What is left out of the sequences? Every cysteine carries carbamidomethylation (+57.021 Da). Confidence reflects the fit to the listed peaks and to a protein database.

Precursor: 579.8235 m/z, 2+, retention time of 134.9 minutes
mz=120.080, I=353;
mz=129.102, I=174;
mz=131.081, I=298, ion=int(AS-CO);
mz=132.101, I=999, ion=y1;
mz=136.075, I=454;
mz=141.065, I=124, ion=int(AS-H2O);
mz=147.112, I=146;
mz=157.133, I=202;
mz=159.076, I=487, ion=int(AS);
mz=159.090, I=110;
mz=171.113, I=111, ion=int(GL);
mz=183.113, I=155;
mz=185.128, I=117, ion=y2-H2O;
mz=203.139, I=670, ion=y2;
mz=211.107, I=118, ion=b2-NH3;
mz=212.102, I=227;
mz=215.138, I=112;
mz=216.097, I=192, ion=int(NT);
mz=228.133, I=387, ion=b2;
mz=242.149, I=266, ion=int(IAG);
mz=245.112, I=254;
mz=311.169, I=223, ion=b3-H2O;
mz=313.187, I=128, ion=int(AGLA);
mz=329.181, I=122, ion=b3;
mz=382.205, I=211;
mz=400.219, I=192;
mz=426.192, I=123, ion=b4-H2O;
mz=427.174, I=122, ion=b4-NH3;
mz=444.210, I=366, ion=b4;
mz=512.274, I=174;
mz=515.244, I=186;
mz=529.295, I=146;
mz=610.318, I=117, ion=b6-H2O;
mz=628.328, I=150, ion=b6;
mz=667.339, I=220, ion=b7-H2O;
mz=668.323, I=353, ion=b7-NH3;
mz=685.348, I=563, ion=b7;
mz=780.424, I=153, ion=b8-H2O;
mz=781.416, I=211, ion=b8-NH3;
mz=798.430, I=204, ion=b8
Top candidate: LNTDIAGLASAI (99%)
Precursor mass error: +2.8 ppm | Share of listed intensity explained: 69% | Bond coverage: 8 of 11 | Organism: Homo sapiens | Termini: one end was not made by the enzyme

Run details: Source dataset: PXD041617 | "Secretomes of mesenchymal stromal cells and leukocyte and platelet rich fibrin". This sample is of Homo sapiens origin. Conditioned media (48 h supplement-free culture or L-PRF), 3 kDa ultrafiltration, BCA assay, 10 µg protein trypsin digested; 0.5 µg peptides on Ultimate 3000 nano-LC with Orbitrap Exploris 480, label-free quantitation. The sample: material: L-PRF conditioned medium; extract: conditioned medium, 3 kDa ultrafiltration. Proteins were cut into peptides with trypsin. Fragmentation used: HCD.